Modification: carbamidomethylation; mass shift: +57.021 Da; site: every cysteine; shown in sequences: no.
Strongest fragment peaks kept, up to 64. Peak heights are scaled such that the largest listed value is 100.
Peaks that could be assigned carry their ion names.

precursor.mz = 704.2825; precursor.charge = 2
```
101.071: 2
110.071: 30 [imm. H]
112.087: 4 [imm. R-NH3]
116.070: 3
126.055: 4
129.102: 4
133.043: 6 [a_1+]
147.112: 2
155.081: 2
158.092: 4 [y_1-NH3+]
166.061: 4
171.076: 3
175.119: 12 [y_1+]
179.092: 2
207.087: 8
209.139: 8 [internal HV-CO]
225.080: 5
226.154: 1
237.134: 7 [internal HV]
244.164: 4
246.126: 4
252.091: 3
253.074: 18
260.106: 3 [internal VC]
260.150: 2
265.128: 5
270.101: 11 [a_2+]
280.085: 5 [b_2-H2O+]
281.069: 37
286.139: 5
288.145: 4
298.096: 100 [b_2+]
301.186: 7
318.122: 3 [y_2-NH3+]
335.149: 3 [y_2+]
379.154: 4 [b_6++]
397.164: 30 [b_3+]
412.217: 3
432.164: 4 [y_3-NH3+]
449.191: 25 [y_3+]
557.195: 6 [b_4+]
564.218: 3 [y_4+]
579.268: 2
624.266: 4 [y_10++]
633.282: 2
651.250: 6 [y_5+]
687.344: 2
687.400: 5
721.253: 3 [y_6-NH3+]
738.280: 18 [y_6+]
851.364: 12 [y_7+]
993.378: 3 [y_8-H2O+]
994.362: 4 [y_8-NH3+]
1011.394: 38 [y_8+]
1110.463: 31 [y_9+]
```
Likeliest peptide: CHVCISSDNCR [99%]
Modified residues: only the fixed ones | Elemental formula: C52H86N20O20S3 | Calculated monoisotopic mass: 1406.5489 Da | Precursor mass error: +1.1 ppm | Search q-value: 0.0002 | Source protein: Lymphocyte antigen 6 family member D (Ly6d, D3ZF96) | Location: 23-33 | Protein's organism: Rattus norvegicus | Precursor neutral mass: 1406.550 Da

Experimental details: The sample was taken from Rattus norvegicus. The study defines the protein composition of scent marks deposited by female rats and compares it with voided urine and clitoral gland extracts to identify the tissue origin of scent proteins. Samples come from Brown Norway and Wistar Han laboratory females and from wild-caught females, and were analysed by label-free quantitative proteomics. Sample details: method: nanoLC-MS/MS, data-dependent acquisition, label-free. Proteins were cut into peptides with trypsin.